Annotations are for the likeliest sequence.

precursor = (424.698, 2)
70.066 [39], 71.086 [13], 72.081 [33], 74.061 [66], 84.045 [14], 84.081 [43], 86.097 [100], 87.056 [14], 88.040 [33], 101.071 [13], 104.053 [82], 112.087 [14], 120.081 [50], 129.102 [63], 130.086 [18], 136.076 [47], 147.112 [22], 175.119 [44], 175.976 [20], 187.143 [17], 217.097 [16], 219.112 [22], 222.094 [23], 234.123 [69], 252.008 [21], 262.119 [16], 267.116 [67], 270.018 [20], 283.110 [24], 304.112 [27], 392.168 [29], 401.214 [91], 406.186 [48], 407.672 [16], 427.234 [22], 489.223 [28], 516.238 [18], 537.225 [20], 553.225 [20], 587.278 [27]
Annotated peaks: 175.119: y(1) +R | 401.214: y(3) +PE | 516.238: y(4) +D | 587.278: y(5) +A | 262.119: b(2) +NF | 87.056: a(1) | 234.123: a(2) | 70.066: Imm-P | 84.045: Imm-E-H2O | 88.040: Imm-D | 112.087: Imm-R-NH3 | 120.081: Imm-F
Putative IDs: {"NFADPER": "95%"}
PTMs: none
Calculated monoisotopic mass: 847.3824 Da
Intensity explained: 31%
Observed mass: 847.381 Da

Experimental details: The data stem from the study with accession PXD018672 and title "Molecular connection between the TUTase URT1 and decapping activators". Sample: Arabidopsis thaliana. The enzyme used for digestion was trypsin.